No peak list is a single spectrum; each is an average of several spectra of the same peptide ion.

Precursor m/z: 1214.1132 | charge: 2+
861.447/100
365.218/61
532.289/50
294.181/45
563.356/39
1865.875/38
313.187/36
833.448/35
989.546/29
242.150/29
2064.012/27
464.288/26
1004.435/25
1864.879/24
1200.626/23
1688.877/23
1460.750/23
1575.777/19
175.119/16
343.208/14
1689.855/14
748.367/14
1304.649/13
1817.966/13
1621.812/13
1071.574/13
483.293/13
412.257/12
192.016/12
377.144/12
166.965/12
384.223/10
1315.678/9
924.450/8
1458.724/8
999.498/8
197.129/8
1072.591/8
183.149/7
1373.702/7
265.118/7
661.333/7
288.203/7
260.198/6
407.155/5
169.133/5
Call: RFLDESLPLENGSYQDVVAFK (0.99)
Modifications: none
Chemical formula: C110H167N27O35
Share of listed intensity explained: 53%
Stretches of unproven order: R1-D4, P8-L9, N11-S13, Y14-D16, F20-K21
Annotated peaks: {"294.18": "y2", "365.22": "y3", "407.16": "int. YQD", "464.29": "y4", "532.29": "b4", "563.36": "y5", "661.33": "b5", "748.37": "b6", "833.45": "a7", "861.45": "b7", "1071.57": "b9", "1072.59": "b9 isotope", "1200.63": "b10", "1458.72": "b13", "1864.88": "b16", "1865.88": "b16 isotope"}

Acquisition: The sample is from Escherichia coli. Spectra were acquired by HCD fragmentation.